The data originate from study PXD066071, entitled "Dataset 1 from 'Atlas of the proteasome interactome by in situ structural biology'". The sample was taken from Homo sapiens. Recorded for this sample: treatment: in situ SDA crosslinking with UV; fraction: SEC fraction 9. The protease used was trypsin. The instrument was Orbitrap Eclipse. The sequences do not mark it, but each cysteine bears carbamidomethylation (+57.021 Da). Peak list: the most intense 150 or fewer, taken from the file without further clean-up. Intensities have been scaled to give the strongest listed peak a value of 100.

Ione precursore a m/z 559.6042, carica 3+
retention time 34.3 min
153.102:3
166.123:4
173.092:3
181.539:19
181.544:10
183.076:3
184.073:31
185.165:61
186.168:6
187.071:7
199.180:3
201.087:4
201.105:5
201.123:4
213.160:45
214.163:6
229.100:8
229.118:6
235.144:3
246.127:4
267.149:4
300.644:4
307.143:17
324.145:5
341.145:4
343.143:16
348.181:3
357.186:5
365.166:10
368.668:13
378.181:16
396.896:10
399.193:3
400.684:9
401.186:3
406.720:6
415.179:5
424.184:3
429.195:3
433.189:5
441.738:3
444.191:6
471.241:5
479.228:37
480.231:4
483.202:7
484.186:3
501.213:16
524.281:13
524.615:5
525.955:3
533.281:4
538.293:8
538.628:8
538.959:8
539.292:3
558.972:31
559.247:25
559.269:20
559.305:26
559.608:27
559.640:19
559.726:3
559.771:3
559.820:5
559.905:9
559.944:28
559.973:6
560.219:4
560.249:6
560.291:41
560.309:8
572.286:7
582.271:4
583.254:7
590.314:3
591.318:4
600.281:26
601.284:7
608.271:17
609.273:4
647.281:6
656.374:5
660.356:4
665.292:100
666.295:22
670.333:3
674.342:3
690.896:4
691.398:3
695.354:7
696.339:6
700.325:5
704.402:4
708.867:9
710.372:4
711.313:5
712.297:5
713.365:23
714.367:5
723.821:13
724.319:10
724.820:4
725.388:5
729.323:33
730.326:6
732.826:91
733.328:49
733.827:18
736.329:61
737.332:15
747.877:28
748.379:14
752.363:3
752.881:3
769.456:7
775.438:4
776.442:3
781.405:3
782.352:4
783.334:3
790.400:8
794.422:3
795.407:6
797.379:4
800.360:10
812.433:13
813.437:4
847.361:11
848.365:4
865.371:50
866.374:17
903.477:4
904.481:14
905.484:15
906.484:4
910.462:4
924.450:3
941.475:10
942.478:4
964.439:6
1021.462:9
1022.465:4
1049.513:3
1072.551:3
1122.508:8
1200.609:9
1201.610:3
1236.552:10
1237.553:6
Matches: {"VLPMNTGVEAGETACK": "confident, 99%"}
Theoretical neutral mass: 1675.7909 Da
Share of listed intensity explained: 57%
Cleavages seen: 12 of 15
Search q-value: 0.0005
From protein: Ornithine aminotransferase, mitochondrial (OAT, P04181)
Protein positions: 136-151
Protein's organism: Homo sapiens
Measured neutral mass: 1675.791 Da
Residues whose order the peaks leave open: V1-L2, P3-M4, C15-K16
Fragment ions: 665.29 y6, 732.83 y14^2, 736.33 y7, 185.17 a2, 865.37 y8, 733.33 y14^2+i, 213.16 b2, 479.23 y4, 559.61 p^3, 600.28 internal PMNTGV, 713.37 b7, 666.30 y6+i, 733.83 y14^2+2i, 608.27 y5, 866.37 y8+i, 307.14 y2, 378.18 y3, 343.14 internal PMN, 501.21 internal PMNTG, 737.33 y7+i, 368.67 y7^2, 723.82 y14-H2O^2, 812.43 b8, 847.36 y8-H2O, 724.32 y14-H2O^2+i, 1236.55 y12, 941.48 b9, 1021.46 y10, 1122.51 y11, 229.10 internal PM, 187.07 internal GE, 695.35 b7-H2O, 601.28 internal PMNTGV+i, 444.19 internal PMNT, 186.17 a2+i, 214.16 b2+i, 696.34 b7-NH3, 647.28 y6-H2O, 1237.55 y12+i, 795.41 b8-NH3, 964.44 y9, 229.12 internal VE, 714.37 b7+i, 201.11 internal PM-CO, 433.19 y8^2, 324.15 y6-H2O^2, 201.12 internal VE-CO, 480.23 y4+i, 1022.47 y10+i, 609.27 y5+i, 201.09 internal EA, 813.44 b8+i, 848.37 y8-H2O+i, 724.82 y14-H2O^2+2i, 942.48 b9+i, 794.42 b8-H2O, 173.09 internal TA, 424.18 y8-H2O^2, 924.45 b9-NH3, 183.08 internal EA-H2O